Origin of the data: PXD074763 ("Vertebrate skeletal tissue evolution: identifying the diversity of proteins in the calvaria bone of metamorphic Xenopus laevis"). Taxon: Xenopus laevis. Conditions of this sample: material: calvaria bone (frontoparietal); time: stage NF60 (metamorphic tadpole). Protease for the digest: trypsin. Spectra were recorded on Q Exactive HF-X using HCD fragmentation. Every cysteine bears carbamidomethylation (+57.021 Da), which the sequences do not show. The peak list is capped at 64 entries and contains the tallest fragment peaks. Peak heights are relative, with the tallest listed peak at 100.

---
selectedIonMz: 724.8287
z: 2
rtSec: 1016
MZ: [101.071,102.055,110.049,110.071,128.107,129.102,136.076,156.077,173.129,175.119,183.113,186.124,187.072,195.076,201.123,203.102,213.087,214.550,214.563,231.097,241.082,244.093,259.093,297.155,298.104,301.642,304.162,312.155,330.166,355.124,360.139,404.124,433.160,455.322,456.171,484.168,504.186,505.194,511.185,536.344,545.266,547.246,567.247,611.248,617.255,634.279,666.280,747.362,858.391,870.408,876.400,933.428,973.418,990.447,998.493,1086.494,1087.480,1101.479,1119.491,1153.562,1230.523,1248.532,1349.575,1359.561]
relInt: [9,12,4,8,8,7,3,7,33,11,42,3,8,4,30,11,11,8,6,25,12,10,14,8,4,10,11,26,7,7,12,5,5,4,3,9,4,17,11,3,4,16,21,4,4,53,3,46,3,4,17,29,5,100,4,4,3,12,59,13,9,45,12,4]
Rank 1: VTEEGGELSNEER
Estimated confidence: 0.99
Mods: none
Molecular formula: C57H93N17O27
Precursor error: +0.1 ppm
Share of listed intensity explained: 75%
Bonds covered: 11 of 12
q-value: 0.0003
Neutral mass: 1447.643 Da
What each peak is:
y1+ 175.119
y2+ 304.162
y4+ 547.246
y5+ 634.279
y6+ 747.362
y7+ 876.400
y8+ 933.428
y9+ 990.447
y10+ 1119.491
y11+ 1248.532
y12+ 1349.575
b2+ 201.123
b3+ 330.166
y5-NH3+ 617.255
y7-H2O+ 858.391
y9-NH3+ 973.418
y10-H2O+ 1101.479
y11-H2O+ 1230.523
b2-H2O+ 183.113
b3-H2O+ 312.155
a2+ 173.129
int(EG) 187.072
int(TE-CO) 203.102
int(TE-H2O) 213.087
int(TE) 231.097
int(EE-H2O) 241.082
int(NE) 244.093
int(EE) 259.093
int(TEE) 360.139
E immonium 102.055